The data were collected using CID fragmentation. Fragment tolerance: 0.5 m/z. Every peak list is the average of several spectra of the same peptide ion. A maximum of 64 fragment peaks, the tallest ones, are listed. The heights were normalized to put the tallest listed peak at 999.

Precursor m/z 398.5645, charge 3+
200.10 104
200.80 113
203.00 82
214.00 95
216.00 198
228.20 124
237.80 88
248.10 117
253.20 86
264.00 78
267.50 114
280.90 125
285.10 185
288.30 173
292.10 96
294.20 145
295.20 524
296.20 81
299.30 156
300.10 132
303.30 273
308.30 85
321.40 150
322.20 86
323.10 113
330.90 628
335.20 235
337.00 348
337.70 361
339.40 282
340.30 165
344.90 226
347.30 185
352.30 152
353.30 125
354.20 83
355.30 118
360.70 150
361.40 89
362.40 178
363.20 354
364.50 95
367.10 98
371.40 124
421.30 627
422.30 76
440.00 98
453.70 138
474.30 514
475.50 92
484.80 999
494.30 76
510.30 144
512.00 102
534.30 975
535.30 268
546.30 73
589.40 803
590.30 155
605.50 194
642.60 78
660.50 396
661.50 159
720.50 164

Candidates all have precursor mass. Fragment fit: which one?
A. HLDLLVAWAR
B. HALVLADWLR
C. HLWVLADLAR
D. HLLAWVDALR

Answer: B, HALVLADWLR. Totals of matched b and y ions: 3 for A, 17 for B, 5 for C and 8 for D.

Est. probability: 0.99
Fragment matches: 288.30 y2, 295.20 y4 2+, 303.30 b6 2+, 330.90 y5 2+, 360.70 b7 2+, 421.30 b4, 422.30 b4 isotope, 474.30 y3, 510.30 b9 2+, 534.30 b5, 535.30 b5 isotope, 589.40 y4, 590.30 y4 isotope, 605.50 b6, 660.50 y5, 661.50 y5 isotope, 720.50 b7